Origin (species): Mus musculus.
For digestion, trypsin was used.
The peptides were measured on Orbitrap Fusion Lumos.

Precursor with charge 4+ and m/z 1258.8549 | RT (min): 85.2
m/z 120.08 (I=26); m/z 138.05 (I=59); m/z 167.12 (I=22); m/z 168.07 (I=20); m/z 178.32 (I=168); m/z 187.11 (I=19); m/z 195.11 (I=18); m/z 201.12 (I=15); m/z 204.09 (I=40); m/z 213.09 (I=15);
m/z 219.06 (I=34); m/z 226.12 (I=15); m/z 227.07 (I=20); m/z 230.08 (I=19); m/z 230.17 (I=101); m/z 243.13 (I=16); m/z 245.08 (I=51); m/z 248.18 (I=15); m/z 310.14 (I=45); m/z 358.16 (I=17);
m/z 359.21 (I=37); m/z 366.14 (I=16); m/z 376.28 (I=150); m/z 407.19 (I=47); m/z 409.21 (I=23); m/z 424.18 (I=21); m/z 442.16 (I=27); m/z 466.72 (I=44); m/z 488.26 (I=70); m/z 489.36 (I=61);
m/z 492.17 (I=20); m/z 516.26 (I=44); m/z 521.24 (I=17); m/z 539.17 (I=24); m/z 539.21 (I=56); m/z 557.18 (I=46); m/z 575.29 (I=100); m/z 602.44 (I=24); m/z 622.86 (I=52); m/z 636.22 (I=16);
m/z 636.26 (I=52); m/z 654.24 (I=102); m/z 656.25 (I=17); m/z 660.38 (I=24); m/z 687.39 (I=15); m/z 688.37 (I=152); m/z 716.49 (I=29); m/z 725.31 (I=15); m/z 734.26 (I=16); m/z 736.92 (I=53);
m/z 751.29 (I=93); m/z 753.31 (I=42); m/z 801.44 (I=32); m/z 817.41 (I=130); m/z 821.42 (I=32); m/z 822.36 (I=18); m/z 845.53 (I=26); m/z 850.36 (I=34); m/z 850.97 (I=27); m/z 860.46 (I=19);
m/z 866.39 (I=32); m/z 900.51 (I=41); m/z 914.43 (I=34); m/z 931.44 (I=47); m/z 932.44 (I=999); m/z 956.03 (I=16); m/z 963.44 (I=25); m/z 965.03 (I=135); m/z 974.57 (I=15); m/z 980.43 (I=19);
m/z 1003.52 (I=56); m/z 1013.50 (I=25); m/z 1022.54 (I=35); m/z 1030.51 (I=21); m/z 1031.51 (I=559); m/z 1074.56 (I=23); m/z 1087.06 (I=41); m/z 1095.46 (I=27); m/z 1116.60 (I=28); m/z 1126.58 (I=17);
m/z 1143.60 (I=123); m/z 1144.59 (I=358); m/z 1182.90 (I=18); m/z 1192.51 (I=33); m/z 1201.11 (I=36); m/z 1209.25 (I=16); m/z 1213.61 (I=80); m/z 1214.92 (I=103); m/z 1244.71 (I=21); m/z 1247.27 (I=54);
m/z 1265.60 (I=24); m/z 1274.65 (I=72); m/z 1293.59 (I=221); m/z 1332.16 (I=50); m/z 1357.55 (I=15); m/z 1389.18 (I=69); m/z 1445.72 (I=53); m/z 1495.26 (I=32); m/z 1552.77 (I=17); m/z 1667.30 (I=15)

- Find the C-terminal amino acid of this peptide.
  Residue: lysine (K).

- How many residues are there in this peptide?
  The peptide is 39 residues long.

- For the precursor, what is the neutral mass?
  Neutral mass: 5031.390 Da; formula: (m/z − 1.00728) × 4.

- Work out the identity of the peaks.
  imm(F) at 120.08; int. PP-28 at 167.12; int. PP at 195.11; int. SL at 201.12; int. PD at 213.09; int. ED-18 at 227.07; int. DN at 230.08; intact tag at 230.17; int. LE at 243.13; int. ED at 245.08; int. PPD at 310.14; int. LED at 358.16; b1 at 359.21; y1 at 376.28; int. PPPD at 407.19; int. PPDN at 424.18; int. PDND at 442.16; b2 at 488.26; y2 at 489.36; int. NDFD at 492.17; int. PPPDN at 521.24; int. PPDND at 539.21; int. PDNDD at 557.18; b3 at 575.29; y3 at 602.44; y8^2 at 622.86; int. PPPDND at 636.26; int. PPDNDD at 654.24; int. PDNDDV at 656.25; a4 at 660.38; y9^2 at 687.39; b4 at 688.37; y4 at 716.49; y10^2 at 736.92; y11^2 at 801.44; b5 at 817.41; y5 at 845.53; y12^2 at 850.97; y13^2 at 900.51; b6-18 at 914.43; b6 at 932.44; y14-18^2 at 956.03; y14^2 at 965.03; y6 at 974.57; a7 at 1003.52; b7-18 at 1013.50; y15^2 at 1022.54; b7 at 1031.51; y16^2 at 1087.06; a8 at 1116.60; b8-18 at 1126.58; y17^2 at 1143.60; b8 at 1144.59; y18^2 at 1201.11; y29^3 at 1214.92; y8 at 1244.71; y30^3 at 1247.27; a9 at 1265.60; y19^2 at 1274.65; b9 at 1293.59; y20^2 at 1332.16; y21^2 at 1389.18; y22^2 at 1445.72; y23^2 at 1495.26; y24^2 at 1552.77; y26^2 at 1667.30

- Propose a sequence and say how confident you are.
  #1 [+229.1629]-EESLEDVLC[+45.9877]PPPDNDDVINDFDIEDEVVEVENREENLLK[+229.1629] (0.99)

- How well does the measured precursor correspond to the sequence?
  Compared with the calculated m/z (1258.8518), the error amounts to +2.4 ppm.

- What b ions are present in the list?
  b1, b2, b3, b4, b5, b6, b7, b8 and b9.

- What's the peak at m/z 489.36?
  The ion y2 accounts for m/z 489.36: the last 2 residues (LK), charge 1+.